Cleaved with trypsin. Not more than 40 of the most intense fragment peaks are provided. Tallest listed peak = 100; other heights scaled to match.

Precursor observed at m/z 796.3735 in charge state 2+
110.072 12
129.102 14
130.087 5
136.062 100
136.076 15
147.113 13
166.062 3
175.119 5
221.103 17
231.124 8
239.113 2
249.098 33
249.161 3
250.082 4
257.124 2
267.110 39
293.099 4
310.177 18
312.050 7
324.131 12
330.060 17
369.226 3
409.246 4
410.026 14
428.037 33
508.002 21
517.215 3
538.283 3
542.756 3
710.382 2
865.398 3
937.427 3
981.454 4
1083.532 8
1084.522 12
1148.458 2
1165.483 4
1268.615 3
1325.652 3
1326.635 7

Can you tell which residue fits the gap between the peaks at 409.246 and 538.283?
With a residue mass of 129.043, glutamate (E) matches the gap of 129.037.

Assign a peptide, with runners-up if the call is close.
  EHGPNFEATAEVYK (99%)

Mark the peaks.
imm H 110.072; y1-H2O 129.102; y1-NH3 130.087; imm Y 136.076; y1 147.113; a2 239.113; b2-H2O 249.098; b2 267.110; y2 310.177; b3 324.131; y3 409.246; b5-H2O 517.215; y4 538.283; y11 1268.615; y12 1325.652

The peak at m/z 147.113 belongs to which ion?
The identity of the m/z 147.113 peak is y1: the last residue (K), charge 1+.

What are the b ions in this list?
b2 and b3.